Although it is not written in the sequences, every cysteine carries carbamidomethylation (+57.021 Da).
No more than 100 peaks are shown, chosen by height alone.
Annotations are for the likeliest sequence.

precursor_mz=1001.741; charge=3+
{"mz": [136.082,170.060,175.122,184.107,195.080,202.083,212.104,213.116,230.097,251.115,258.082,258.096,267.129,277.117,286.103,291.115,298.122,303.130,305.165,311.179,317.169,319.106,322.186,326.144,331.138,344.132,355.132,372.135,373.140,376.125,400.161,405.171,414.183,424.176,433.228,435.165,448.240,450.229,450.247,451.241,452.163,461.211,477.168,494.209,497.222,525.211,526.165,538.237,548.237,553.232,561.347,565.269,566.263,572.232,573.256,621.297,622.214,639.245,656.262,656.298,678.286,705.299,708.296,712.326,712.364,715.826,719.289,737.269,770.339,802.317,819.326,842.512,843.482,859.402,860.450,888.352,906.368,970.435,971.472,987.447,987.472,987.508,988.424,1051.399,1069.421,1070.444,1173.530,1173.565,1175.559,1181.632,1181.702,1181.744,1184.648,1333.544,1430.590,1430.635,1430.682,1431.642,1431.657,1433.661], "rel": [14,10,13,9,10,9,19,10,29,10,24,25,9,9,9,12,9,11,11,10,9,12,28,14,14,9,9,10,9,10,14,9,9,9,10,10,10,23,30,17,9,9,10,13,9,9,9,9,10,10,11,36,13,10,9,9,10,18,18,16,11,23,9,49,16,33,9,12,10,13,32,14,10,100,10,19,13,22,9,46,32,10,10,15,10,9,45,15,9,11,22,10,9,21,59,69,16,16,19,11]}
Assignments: 175.12 y1 | 184.11 a2 | 195.08 b2-NH3 | 212.10 b2 | 303.13 int. TNS | 305.17 y2-NH3 | 322.19 y2 | 326.14 b3 | 372.14 int. PNC | 433.23 y3-NH3 | 450.25 y3 | 494.21 int. CGLY | 526.17 b5-NH3 | 548.24 y4-NH3 | 565.27 y4 | 572.23 int. PCWQ | 639.25 b6-NH3 | 715.83 y10²⁺ | 802.32 b7-NH3 | 859.40 y6 | 888.35 b8-H2O | 906.37 b8 | 970.44 y7-NH3 | 987.47 y7 | 1069.42 b9 | 1173.57 y8 | 1430.64 y10 | 1431.64 y10+i
Putative peptide: NPNCGLYSYSDTNSPCWQFFDQFR
Confidence: confident
Modified residues: only the fixed ones
Formula: C133H179N35O42S2
Theoretical neutral mass: 3002.2388 Da
Cleavages seen: 12 of 23
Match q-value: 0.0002
Taxon: Helicobacter pylori
Precursor neutral mass: 3002.201 Da
Order taken from the database: N1-P2, C4-S8, S10-S14, P15-C16

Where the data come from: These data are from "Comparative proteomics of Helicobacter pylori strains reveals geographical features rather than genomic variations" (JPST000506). Conditions of this sample: organism: Helicobacter pylori. Peptides were generated by digestion with trypsin.